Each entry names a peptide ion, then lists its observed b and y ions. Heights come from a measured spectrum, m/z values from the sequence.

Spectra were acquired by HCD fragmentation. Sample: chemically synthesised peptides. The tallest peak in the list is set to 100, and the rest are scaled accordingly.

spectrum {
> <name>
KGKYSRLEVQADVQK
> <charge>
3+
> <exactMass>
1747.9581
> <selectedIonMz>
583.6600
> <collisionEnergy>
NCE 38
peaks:
147.113 52 "y1"
186.124 18 "b2"
275.171 20 "y2"
314.219 7 "b3"
374.240 20 "y3"
481.775 13 "b8++"
489.267 7 "y4"
515.282 2 "y9++"
531.309 18 "b9++"
560.304 7 "y5"
593.333 2 "y10++"
595.338 28 "b10++"
630.857 17 "b11++"
636.849 5 "y11++"
688.362 100 "y6"
718.381 10 "y12++"
720.415 3 "b6"
737.904 10 "b13++"
782.428 5 "y13++"
787.431 3 "y7"
801.934 3 "b14++"
810.939 17 "y14++"
833.499 2 "b7"
916.473 2 "y8"
962.542 10 "b8"
1061.610 12 "b9"
1189.669 2 "b10"
1375.733 15 "b12"
1474.801 3 "b13"
}

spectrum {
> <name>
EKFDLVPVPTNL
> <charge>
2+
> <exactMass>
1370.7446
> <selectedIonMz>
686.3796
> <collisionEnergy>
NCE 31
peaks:
132.102 4 "y1"
246.145 23 "y2"
258.145 6 "b2"
347.193 7 "y3"
405.213 4 "b3"
415.226 3 "b7++"
444.245 100 "y4"
520.240 3 "b4"
543.314 3 "y5"
633.324 6 "b5"
640.366 22 "y6"
732.393 24 "b6"
739.435 5 "y7"
829.445 6 "b7"
928.514 24 "b8"
1126.614 3 "b10"
}

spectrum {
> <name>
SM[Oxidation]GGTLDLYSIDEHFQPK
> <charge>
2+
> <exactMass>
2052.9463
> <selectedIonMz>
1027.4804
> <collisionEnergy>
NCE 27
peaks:
235.075 15 "b2"
244.166 59 "y2"
519.293 19 "y4"
563.249 15 "b6"
656.352 19 "y5"
678.276 26 "b7"
785.394 22 "y6"
802.901 15 "y13++"
900.421 30 "y7"
910.447 30 "y16++"
954.424 11 "b9"
1013.505 26 "y8"
1100.537 96 "y9"
1263.600 100 "y10"
1376.684 48 "y11"
1491.711 81 "y12"
1604.796 26 "y13"
1810.795 26 "b16"
1819.886 26 "y16"
}

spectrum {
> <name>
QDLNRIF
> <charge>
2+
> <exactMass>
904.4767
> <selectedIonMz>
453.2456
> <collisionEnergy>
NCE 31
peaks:
166.086 33 "y1"
244.093 12 "b2"
279.170 5 "y2"
314.164 13 "b5++"
357.177 3 "b3"
370.706 36 "b6++"
435.271 28 "y3"
549.314 100 "y4"
627.321 6 "b5"
662.398 77 "y5"
777.425 39 "y6"
}